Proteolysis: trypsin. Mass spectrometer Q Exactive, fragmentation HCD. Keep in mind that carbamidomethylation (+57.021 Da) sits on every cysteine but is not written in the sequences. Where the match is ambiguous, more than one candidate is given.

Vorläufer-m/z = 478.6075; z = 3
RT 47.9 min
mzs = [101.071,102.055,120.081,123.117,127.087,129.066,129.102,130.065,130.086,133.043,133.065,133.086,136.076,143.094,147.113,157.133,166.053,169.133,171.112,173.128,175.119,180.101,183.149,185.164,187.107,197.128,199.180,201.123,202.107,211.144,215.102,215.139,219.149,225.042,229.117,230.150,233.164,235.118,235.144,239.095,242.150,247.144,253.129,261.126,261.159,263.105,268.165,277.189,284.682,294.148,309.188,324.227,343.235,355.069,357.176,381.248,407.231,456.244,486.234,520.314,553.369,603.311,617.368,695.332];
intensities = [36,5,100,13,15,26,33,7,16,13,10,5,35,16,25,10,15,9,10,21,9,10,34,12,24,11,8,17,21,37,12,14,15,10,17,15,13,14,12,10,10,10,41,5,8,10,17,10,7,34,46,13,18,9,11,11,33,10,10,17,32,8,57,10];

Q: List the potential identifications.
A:
  GALDVFLTPIIM[Oxidation]K (0.99)

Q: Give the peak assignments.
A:
  120.081 imm F
  617.368 y5
  309.188 y5^2
  101.071 a2
  294.148 y2
  407.231 y3
  129.102 y1-H2O
  553.369 y5-CH4SO
  129.066 b2
  147.113 y1
  343.235 y3-CH4SO
  520.314 y4
  130.086 y1-NH3
  230.150 y2-CH4SO
  324.227 internal PII
  357.176 b4
  456.244 b5
  277.189 y5-CH4SO^2
  242.150 b3
  603.311 b6

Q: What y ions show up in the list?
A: y1, y2, y3, y4 and y5.

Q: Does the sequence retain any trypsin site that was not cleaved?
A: Zero.

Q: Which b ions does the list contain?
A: b2, b3, b4, b5 and b6.

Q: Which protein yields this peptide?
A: Pyridinium-3,5-bisthiocarboxylic acid mononucleotide nickel insertion protein (larC, F4LWV0, Tepidanaerobacter acetatoxydans), residues 286 to 298.